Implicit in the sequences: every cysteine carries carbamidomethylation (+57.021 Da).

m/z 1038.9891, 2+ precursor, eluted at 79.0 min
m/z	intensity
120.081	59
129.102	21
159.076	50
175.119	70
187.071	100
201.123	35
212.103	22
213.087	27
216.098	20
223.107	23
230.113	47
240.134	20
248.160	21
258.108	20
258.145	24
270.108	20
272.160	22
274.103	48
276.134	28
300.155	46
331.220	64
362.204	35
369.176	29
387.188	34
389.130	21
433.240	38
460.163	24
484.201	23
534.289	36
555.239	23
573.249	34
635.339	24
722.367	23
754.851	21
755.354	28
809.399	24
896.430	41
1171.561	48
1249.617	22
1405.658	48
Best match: DALSDAVSFFQSSSTTANTK - 0.99
Mods: none
Calculated mass: 2075.9647 Da
Matched intensity: 70%
Bond coverage: 14 of 19
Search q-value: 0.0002
Protein match: Anti-sigma factor antagonist (TDE_2083, Q73KY4)
Taxon: Treponema denticola
Order not shown by the fragments: D1-A2, D5-A6, S8-F9, F10-Q11, T19-K20
Matched peaks:
imm(F)	120.081
y1-H2O	129.102
a2	159.076
b2	187.071
LS internal	201.123
QS internal	216.098
AVS-H2O internal	240.134
y2	248.160
AVS internal	258.145
a3	272.160
SDA internal	274.103
FQ internal	276.134
b3	300.155
y3	362.204
b4-H2O	369.176
b4	387.188
y4	433.240
b5-H2O	484.201
y5	534.289
b6-H2O	555.239
b6	573.249
y6	635.339
y7	722.367
y8	809.399
y9	896.430
y11	1171.561
y13	1405.658

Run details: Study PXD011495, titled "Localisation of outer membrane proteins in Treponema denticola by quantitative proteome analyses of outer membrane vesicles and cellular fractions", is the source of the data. Taxon: Treponema denticola ATCC 35405. Cleaved with trypsin. Recorded on Q Exactive.